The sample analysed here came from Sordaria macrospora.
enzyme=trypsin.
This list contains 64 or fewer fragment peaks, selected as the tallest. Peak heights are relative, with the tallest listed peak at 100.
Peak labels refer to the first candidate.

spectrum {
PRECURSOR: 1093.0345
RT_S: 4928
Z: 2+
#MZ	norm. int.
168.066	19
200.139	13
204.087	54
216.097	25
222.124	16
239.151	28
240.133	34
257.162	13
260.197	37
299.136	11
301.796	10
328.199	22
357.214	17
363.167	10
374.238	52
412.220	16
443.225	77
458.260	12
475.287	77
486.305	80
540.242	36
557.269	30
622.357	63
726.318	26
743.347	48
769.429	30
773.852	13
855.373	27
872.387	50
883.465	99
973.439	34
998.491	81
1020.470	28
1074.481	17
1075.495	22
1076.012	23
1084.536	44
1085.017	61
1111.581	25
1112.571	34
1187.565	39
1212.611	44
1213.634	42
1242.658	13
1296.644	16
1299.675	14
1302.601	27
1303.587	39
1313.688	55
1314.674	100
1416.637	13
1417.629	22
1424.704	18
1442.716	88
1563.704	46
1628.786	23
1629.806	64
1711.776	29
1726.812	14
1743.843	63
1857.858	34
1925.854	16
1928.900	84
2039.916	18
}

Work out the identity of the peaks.
260.197: y2 +IK, 374.238: y3 +N, 475.287: y4 +T, 622.357: y5 +F, 769.429: y6 +F, 883.465: y7 +N, 998.491: y8 +D, 1111.581: y9 +L, 1212.611: y10 +T, 1313.688: y11 +T, 1442.716: y12 +E, 1628.786: y13 +W, 1857.858: y15 +DN, 1928.900: y16 +A, 257.162: b2 +KQ, 328.199: b3 +A, 443.225: b4 +D, 557.269: b5 +N, 743.347: b6 +W, 872.387: b7 +E, 973.439: b8 +T, 1074.481: b9 +T, 1187.565: b10 +L, 1302.601: b11 +D, 1416.637: b12 +N, 1563.704: b13 +F, 1925.854: b16 +FTN, 357.214: y3-NH3, 458.260: y4-NH3, 1296.644: y11-NH3, 1424.704: y12-H2O, 2039.916: y17-NH3, 1020.470: y17-NH3^2, 239.151: b2-H2O, 240.133: b2-NH3, 540.242: b5-NH3, 726.318: b6-NH3, 855.373: b7-NH3, 773.852: b13-NH3^2, 1084.536: precursor-NH3^2, 216.097: int. TN, 363.167: int. FTN

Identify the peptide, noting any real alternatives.
#1 KQADNWETTLDNFFTNIK [99%]

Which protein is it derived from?
cysteine--tRNA ligase (SMACR_03362, A0A8S8ZV43), residues 498 to 515.

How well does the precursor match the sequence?
Error +2.6 ppm vs. calculated m/z 1093.0317.